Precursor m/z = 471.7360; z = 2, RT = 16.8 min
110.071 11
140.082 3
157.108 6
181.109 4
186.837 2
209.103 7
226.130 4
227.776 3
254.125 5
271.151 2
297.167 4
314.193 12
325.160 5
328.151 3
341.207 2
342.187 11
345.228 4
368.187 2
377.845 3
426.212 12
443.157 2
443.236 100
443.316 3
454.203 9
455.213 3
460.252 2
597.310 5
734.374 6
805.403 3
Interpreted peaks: y3 345.228, y4 460.252, y5 597.310, y6 734.374, y7 805.403, b2 209.103, y1-18 157.108, b3-18 328.151, a2 181.109, immonium H 110.071
Suggested sequence: HAHHDLGR (confidence 99%)
PTMs: none
Calculated monoisotopic mass: 941.4580 Da
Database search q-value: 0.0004
Observed mass: 941.457 Da
Order not shown by the fragments: L6-R8

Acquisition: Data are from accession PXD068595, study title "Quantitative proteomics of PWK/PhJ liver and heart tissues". Sample origin: Mus musculus. The sample: strain: PWK/PhJ; material: heart. Cleavage enzyme: trypsin. The instrument in this experiment was Orbitrap Exploris 480; ions were fragmented by HCD.